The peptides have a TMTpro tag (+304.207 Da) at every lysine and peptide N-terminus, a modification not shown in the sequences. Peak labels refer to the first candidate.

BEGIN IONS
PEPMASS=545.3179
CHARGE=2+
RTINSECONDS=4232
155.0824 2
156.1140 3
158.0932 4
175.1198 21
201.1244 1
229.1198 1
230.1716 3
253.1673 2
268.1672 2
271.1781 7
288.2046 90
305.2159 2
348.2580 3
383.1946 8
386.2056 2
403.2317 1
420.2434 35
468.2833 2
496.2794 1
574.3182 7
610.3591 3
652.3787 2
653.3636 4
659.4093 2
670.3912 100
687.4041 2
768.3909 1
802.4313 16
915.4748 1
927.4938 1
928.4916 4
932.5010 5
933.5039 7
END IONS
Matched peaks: 175.1198 = y_1 +R; 288.2046 = y_2 +L; 403.2317 = y_3 +D; 670.3912 = y_6 +PGL; 420.2434 = b_1 +D; 574.3182 = b_3 +PG; 687.4041 = b_4 +L; 802.4313 = b_5 +D; 158.0932 = y_1-17; 271.1781 = y_2-17; 386.2056 = y_3-17; 652.3787 = y_6-18; 653.3636 = y_6-17; 659.4093 = a_4; 155.0824 = internal PG; 201.1244 = internal LD-28; 229.1198 = internal LD; 268.1672 = internal PGL; 383.1946 = internal PGLD; 496.2794 = internal PGLDL; 305.2159 = tag ion
First choice: DPGLDLR [0.99]
Molecular formula: C41[13C]7H81N11[15N]2O15 | Monoisotopic mass: 1088.6151 Da | Bond coverage: 5 of 6 | Residues whose order the peaks leave open: P2-G3

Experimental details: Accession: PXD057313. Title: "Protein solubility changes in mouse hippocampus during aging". Sample organism: Mus musculus. The study examines how protein solubility changes in the mouse hippocampus during aging, profiling soluble and insoluble protein fractions. Samples from different ages and fractions were labelled with 18-plex TMT, pooled, and fractionated by basic pH reverse phase chromatography, so each run holds all conditions. Hippocampal tissue fractions run on short gels, in-gel trypsin digestion, TMT18-plex labelling, pooled, basic pH RP fractionation, nano C18 90 min gradient LC-MS/MS on Orbitrap Exploris 480, data-dependent HCD. Conditions of this sample: run type: fraction series; material: hippocampus; fraction: 27. Proteins were subjected to digestion with trypsin. MS/MS on Orbitrap Exploris 480, fragmentation by HCD.